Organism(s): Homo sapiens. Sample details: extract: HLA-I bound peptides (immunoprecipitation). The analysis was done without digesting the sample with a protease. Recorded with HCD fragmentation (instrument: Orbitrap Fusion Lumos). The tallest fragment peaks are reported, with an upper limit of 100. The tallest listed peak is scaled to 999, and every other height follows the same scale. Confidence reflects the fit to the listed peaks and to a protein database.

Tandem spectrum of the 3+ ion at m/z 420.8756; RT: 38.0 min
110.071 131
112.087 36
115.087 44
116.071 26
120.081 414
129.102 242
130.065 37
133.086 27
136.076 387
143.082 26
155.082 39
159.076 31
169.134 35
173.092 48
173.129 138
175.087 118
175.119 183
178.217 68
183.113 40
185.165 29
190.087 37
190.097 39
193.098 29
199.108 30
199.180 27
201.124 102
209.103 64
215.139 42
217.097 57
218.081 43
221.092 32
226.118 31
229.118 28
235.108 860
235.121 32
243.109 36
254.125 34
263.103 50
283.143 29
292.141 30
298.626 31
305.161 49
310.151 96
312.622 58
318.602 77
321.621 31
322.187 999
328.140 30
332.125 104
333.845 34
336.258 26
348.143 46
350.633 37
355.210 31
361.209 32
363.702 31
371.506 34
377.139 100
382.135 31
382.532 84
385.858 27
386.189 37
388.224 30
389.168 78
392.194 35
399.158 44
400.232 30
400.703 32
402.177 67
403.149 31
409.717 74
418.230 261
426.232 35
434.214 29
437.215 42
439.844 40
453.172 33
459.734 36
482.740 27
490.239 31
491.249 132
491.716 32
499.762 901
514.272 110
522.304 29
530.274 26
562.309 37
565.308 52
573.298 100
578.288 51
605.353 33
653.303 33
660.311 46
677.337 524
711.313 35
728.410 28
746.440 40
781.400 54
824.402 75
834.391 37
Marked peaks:
175.119	y1 +R
322.187	y2 +F
437.215	y3 +D
565.308	y4 +K
361.209	y5²⁺ +R
418.230	y6²⁺ +N
499.762	y7²⁺ +Y
573.298	y8²⁺ +F
382.532	y8³⁺
263.103	b2 +DF
824.402	b6
305.161	y2-NH3
409.717	y6-NH3²⁺
491.249	y7-NH3²⁺
235.108	a2
400.232	internal RKD
434.214	internal YNR
514.272	internal NRKD
562.309	internal YNRK
112.087	immonium R-NH3
120.081	immonium F
136.076	immonium Y
Assignment: DFYNRKDFR [very strong]
Mods: none | Mass error: +0.2 ppm | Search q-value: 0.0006 | Observed mass: 1259.605 Da